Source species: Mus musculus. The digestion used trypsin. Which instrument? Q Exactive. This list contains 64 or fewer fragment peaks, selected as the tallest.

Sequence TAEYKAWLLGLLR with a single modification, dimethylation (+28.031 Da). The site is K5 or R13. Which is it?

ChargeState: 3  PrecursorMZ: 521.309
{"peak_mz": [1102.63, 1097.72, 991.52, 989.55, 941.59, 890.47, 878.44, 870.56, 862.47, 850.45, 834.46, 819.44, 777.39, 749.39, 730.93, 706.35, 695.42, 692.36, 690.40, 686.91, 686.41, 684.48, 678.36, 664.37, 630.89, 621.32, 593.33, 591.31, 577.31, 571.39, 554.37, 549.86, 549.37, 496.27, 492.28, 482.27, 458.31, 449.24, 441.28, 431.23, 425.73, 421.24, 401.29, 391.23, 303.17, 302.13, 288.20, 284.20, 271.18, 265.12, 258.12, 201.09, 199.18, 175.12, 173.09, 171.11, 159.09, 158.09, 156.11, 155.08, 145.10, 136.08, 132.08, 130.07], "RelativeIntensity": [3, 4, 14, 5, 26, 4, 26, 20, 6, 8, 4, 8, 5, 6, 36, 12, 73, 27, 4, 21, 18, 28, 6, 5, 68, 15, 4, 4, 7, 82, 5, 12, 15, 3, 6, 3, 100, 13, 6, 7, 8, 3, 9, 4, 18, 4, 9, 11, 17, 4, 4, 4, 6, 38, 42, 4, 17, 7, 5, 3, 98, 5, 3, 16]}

y1 at 175.12, y4 at 458.31 and y5 at 571.39 will fit K5 but will not fit R13. With the modification at K5, the peptide reads TAEYK[Dimethyl]AWLLGLLR.

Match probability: 90%
Assignments:
136.08 → Y immonium
145.10 → a2
155.08 → b2-H2O
158.09 → y1-NH3
159.09 → W immonium
171.11 → internal-LG
173.09 → b2
175.12 → y1
201.09 → internal-AE
258.12 → internal-AW
271.18 → y2-NH3
284.20 → internal-LLG
288.20 → y2
302.13 → b3
391.23 → internal-YK[Dimethyl]A
401.29 → y3
431.23 → internal-EYK[Dimethyl]-H2O
441.28 → y4-NH3
449.24 → internal-EYK[Dimethyl]
458.31 → y4
496.27 → b8++
554.37 → y5-NH3
571.39 → y5
577.31 → internal-YK[Dimethyl]AW
593.33 → a5
621.32 → b5
630.89 → y10++
664.37 → a6
684.48 → y6
686.41 → y11-H2O++
686.91 → y11-H2O++ M+1
692.36 → b6
695.42 → y11++
730.93 → y12++
850.45 → a7
870.56 → y7
878.44 → b7
941.59 → y8
991.52 → b8
1097.72 → y9